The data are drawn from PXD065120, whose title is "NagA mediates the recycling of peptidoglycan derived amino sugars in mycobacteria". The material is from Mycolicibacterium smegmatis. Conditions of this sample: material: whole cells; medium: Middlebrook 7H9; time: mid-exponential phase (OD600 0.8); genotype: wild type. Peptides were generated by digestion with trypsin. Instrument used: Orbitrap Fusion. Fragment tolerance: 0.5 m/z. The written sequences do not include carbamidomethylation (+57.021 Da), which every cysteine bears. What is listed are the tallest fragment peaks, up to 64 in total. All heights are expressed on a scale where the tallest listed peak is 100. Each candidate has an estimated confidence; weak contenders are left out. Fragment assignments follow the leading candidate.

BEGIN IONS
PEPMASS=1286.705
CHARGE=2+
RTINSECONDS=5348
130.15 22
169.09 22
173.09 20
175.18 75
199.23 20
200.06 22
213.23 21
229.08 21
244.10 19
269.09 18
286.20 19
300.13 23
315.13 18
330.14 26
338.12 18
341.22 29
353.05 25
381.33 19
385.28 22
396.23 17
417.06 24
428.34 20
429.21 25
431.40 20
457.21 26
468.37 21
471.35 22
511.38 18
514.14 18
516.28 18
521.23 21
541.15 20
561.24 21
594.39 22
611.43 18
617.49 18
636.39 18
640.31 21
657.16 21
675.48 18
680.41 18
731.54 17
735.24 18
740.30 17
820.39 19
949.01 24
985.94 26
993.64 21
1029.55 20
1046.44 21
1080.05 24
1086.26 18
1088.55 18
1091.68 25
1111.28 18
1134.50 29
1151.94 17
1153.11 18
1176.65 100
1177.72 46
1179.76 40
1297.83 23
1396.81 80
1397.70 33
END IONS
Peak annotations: 175.18 -> y1, 820.39 -> y8, 1297.83 -> y13, 1396.81 -> y14, 353.05 -> b4, 1176.65 -> b11, 229.08 -> y2-NH3, 300.13 -> y3-NH3, 640.31 -> y7-NH3 or y13-H2O++, 1177.72 -> b11 M+1, 1397.70 -> y14 M+1
Likeliest peptide: IAPAIWGRPVDVPPPGEYVALGAAR - 0.90
Intensity explained: 30%
Cleavages seen: 5 of 24
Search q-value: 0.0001
From protein: Xylulose kinase (xylB, I7G1I7)
Residues: 396-420
Organism: Mycolicibacterium smegmatis